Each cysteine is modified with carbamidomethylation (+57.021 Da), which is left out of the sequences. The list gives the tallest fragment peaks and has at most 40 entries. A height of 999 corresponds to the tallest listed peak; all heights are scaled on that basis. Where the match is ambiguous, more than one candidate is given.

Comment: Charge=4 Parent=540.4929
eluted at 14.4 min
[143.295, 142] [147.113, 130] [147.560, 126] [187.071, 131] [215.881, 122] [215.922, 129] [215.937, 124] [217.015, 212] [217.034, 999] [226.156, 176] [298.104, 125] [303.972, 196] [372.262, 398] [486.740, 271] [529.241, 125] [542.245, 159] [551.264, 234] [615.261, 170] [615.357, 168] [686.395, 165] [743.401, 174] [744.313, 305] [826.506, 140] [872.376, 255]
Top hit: AREEEEQGEEGGDGAAGDPKK
Reliability: 0.90
Mods: none
Formula: C85H135N27O39
Calculated monoisotopic mass: 2157.9410 Da
Share of listed intensity explained: 47%
Backbone bonds with an ion: 9 of 20
Source protein: PDGFA associated protein 1 (PDAP1, A0AAA9TKV8)
Protein positions: 156-176
Protein's organism: Bos taurus
Measured neutral mass: 2157.942 Da
Order not fixed by the main ion series: A1-E6, G8-E9, G11-D13, A16-D18, P19-K20
Assignments: 147.113 = y_1, 372.262 = y_3, 615.357 = y_6, 686.395 = y_7, 743.401 = y_8, 486.740 = y_11++, 551.264 = y_12++, 744.313 = b_6, 872.376 = b_7, 187.071 = GE internal, 226.156 = PK internal

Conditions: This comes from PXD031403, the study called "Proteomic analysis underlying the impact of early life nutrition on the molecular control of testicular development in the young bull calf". The sample material stems from Bos taurus. Recorded for this sample: material: testes parenchyma. Peptides were produced with trypsin as the protease. Mass spectrometer Q Exactive, fragmentation HCD.